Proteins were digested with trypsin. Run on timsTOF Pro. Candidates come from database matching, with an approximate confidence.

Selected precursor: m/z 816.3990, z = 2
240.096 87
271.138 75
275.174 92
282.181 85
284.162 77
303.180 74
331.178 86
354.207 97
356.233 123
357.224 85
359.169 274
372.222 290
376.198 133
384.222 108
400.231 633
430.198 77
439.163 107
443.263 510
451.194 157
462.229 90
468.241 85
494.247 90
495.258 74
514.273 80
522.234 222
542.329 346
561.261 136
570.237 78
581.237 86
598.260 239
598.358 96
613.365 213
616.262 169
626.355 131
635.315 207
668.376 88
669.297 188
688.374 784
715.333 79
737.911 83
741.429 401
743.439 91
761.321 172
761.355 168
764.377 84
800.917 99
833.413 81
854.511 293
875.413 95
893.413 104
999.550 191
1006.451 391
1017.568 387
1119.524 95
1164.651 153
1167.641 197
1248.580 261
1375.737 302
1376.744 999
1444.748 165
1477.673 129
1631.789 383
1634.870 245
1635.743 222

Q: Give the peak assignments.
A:
303.180 y2
400.231 y3
761.355 y6
1006.451 y8
1119.524 y9
1248.580 y10
271.138 b4
384.222 b5
626.355 b7
495.258 b6-H2O
356.233 a5
598.358 a7
1631.789 prec

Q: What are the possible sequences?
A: GGVGIELNMDM(+15.99)VPQR
Chance of being right: 95%
Close rivals: GGVGIELNM(+15.99)DMVPQR, probability 5%
The doubt is over which residue is modified.
Probably mixed in: EQPNFYIQAVAPGAK (2+, m/z 816.92): y3 275.174, y4 372.222, y5 443.263, y6 542.329, y7 613.365, y8 741.429, y9 854.511, y11 1164.651, y13 1375.737